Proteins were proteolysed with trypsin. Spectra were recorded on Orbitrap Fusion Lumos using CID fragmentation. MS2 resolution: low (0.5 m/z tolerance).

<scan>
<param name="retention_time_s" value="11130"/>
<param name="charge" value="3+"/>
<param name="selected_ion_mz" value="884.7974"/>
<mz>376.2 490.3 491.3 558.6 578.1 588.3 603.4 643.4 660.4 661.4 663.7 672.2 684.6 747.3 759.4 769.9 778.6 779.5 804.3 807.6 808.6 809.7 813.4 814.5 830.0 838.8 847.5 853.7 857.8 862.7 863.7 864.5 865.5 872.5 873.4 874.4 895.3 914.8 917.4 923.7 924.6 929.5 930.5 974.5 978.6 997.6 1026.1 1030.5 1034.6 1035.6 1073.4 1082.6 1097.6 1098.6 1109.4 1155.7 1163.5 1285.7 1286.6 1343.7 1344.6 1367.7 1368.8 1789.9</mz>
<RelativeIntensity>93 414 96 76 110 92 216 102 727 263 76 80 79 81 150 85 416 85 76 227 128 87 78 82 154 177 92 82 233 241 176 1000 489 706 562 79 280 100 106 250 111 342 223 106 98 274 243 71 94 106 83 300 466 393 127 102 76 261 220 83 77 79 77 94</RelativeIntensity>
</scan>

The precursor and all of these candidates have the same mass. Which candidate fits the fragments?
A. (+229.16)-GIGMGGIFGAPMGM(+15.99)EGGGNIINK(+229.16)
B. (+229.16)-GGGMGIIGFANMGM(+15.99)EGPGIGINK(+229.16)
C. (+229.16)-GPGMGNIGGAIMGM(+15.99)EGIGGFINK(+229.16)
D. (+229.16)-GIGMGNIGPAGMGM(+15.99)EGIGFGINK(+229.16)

Which one? D, (+229.16)-GIGMGNIGPAGMGM(+15.99)EGIGFGINK(+229.16). Totals of matched b and y ions: 5 for A, 5 for B, 10 for C and 19 for D.

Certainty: 95%
Ions assigned:
376.2 → y1
490.3 → y2
491.3 → y2 iso1
578.1 → b11^2+
588.3 → b4
603.4 → y3
643.4 → b12^2+ or y4-NH3
660.4 → y4
661.4 → y4 iso1
672.2 → b13^2+
684.6 → y11^2+
759.4 → b6
778.6 → y13^2+
807.6 → y5
808.6 → y5 iso1
838.8 → b16^2+
847.5 → y6-NH3
862.7 → y15^2+
864.5 → y6
865.5 → y6 iso1
872.5 → b7
895.3 → b17^2+
923.7 → b18^2+
929.5 → b8
930.5 → b8 iso1
1034.6 → y8
1097.6 → b10
1163.5 → y9
1285.7 → b12
1286.6 → b12 iso1
1367.7 → y11
1368.8 → y11 iso1